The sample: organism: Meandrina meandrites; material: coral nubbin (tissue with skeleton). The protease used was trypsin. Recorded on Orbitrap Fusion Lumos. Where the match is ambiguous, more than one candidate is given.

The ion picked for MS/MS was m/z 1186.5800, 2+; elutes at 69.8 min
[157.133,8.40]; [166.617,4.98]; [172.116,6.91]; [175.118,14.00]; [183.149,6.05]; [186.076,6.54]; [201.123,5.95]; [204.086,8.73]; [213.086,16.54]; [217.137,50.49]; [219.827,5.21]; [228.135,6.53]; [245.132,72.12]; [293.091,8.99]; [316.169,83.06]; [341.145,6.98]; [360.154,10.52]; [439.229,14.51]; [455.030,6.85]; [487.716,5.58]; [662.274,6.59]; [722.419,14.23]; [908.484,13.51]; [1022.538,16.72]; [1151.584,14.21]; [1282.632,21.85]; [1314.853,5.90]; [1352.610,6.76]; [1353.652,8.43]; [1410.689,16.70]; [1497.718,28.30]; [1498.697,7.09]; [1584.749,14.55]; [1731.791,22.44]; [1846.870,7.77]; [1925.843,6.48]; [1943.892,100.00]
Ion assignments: 175.12 y1, 439.23 y3, 722.42 y6, 908.48 y7, 1022.54 y8, 1151.58 y9, 1282.63 y10, 1353.65 y11, 1410.69 y12, 1497.72 y13, 1584.75 y14, 1731.79 y15, 1943.89 y17, 245.13 b2, 316.17 b3, 217.14 a2, 213.09 int. PD, 360.15 int. PDF
Potential peptides:
  MIAIPDFSSGAMENWGLITYR | 0.99
PTMs: none | Calculated mass: 2371.1341 Da | Mass error: +4.8 ppm | Matched intensity: 81% | Bond coverage: 15 of 20 | Neutral mass: 2371.145 Da | Order taken from the database: M1-I2, P5-D6, G16-I18, T19-Y20